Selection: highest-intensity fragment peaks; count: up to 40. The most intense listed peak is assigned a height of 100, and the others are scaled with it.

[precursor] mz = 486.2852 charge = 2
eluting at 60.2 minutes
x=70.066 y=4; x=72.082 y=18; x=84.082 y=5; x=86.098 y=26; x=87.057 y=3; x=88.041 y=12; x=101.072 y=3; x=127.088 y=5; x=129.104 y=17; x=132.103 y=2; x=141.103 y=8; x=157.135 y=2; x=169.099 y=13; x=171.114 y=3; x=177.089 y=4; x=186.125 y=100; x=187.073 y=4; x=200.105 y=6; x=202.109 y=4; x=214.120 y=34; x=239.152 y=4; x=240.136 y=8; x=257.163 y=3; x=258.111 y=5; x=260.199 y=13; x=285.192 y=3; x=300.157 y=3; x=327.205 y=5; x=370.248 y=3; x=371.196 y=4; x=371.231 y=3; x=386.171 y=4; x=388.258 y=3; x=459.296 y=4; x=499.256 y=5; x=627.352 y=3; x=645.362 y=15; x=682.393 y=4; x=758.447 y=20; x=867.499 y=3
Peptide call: NVLGEAQKL
P(correct): 0.99
Modifications: none
Molecular formula: C42H74N12O14
Share of listed intensity explained: 75%
Cleavages seen: 6 of 8
From protein: Immunoglobulin G-binding protein A (spa, P38507)
Species: Staphylococcus aureus
Residues the ladder does not order: N1-V2, G4-E5
Fragment matches:
x=70.066 y=4 "?"; x=72.082 y=18 "imm. V"; x=84.082 y=5 "imm. K-NH3"; x=86.098 y=26 "imm. L/I"; x=87.057 y=3 "a1"; x=88.041 y=12 "?"; x=101.072 y=3 "imm. Q"; x=127.088 y=5 "?"; x=129.104 y=17 "?"; x=132.103 y=2 "y1"; x=141.103 y=8 "?"; x=157.135 y=2 "?"; x=169.099 y=13 "?"; x=171.114 y=3 "internal-LG"; x=177.089 y=4 "?"; x=186.125 y=100 "a2"; x=187.073 y=4 "internal-GE"; x=200.105 y=6 "internal-AQ"; x=202.109 y=4 "?"; x=214.120 y=34 "b2"; x=239.152 y=4 "?"; x=240.136 y=8 "?"; x=257.163 y=3 "internal-QK"; x=258.111 y=5 "internal-GEA"; x=260.199 y=13 "y2"; x=285.192 y=3 "?"; x=300.157 y=3 "internal-LGE"; x=327.205 y=5 "b3"; x=370.248 y=3 "y3-H2O"; x=371.196 y=4 "internal-LGEA"; x=371.231 y=3 "y3-NH3"; x=386.171 y=4 "internal-GEAQ"; x=388.258 y=3 "y3"; x=459.296 y=4 "y4"; x=499.256 y=5 "?"; x=627.352 y=3 "y6-H2O"; x=645.362 y=15 "y6"; x=682.393 y=4 "?"; x=758.447 y=20 "y7"; x=867.499 y=3 "?"

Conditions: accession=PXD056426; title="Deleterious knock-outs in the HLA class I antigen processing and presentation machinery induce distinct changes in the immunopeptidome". This one is from Homo sapiens. Conditions of this sample: strain: HAP1; material: cultured cells; extract: HLA class I immunopeptides (W6/32 immunoprecipitation). The workflow contained no protease digestion step. Setup: Q Exactive HF, HCD.